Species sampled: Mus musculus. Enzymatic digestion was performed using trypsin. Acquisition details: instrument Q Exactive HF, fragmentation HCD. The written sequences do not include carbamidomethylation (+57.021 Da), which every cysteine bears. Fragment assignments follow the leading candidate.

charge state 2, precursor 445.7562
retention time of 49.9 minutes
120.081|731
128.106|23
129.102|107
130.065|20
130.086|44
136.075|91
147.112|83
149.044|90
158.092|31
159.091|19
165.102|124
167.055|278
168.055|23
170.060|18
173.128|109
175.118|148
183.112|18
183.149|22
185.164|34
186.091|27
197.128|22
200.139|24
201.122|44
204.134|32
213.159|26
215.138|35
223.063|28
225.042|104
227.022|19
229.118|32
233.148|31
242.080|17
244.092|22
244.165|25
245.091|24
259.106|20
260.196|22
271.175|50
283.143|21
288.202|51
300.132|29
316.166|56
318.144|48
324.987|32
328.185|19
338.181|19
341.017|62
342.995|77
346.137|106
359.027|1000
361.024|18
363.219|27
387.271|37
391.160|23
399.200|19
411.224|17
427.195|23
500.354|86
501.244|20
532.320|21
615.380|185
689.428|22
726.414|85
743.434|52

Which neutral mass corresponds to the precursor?
Subtract 1.00728 from the m/z and multiply the result by 2: 889.498 Da.

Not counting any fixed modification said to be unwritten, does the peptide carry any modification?
No modifications to list.

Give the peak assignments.
175.118 -> y1+, 288.202 -> y2+, 387.271 -> y3+, 500.354 -> y4+, 615.380 -> y5+, 743.434 -> y6+, 391.160 -> b3+, 158.092 -> y1-NH3+, 271.175 -> y2-NH3+, 726.414 -> y6-NH3+, 363.219 -> y6-H2O++, 259.106 -> b2-NH3+, 328.185 -> internal-DLV, 120.081 -> immonium F

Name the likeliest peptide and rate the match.
FQDLVLR (99%)

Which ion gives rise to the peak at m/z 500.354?
That peak, m/z 500.354, is y4+: the last 4 residues (LVLR), charge 1+.

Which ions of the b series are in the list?
b3.